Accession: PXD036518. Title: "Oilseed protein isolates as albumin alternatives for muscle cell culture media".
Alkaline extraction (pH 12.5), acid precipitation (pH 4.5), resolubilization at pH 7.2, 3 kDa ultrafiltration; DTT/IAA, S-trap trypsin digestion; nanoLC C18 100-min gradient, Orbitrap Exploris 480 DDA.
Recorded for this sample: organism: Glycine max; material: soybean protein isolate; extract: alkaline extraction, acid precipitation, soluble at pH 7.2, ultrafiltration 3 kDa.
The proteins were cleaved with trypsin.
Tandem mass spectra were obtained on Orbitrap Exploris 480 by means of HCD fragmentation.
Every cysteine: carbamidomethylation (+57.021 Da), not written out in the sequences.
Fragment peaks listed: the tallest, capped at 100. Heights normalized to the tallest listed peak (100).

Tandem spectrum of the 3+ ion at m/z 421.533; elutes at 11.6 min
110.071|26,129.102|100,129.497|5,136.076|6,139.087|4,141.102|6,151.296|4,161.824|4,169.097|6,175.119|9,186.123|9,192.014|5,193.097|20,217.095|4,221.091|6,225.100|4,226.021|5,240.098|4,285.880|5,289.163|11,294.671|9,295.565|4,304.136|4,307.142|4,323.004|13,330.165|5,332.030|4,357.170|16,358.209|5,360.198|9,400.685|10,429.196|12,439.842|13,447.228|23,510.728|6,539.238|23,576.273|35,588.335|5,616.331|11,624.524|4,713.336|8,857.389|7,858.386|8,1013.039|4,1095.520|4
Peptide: GKGYGSHESAGGR
Confidence: 99%
Could also be: none
PTMs: none
Explained intensity: 50%
Protein match: Late embryogenesis abundant protein ECP63-like domain-containing protein (LOC100786618, I1L957)
Protein positions: 386-398
Protein's organism: Glycine max
Observed mass: 1261.577 Da
Stretches of unproven order: G1-K2
Assigned peaks: {"y6": 576.273, "immonium H": 110.071, "y11++": 539.238, "y5": 447.228, "int GY-CO": 193.097, "y7++": 357.170, "y9++": 429.196, "y3": 289.163, "y8++": 400.685, "b2": 186.123, "y1": 175.119, "y4": 360.198, "y7": 713.336, "y9": 857.389, "int GY": 221.091, "y10++": 510.728, "immonium Y": 136.076, "b2-NH3": 169.097, "int SH": 225.100}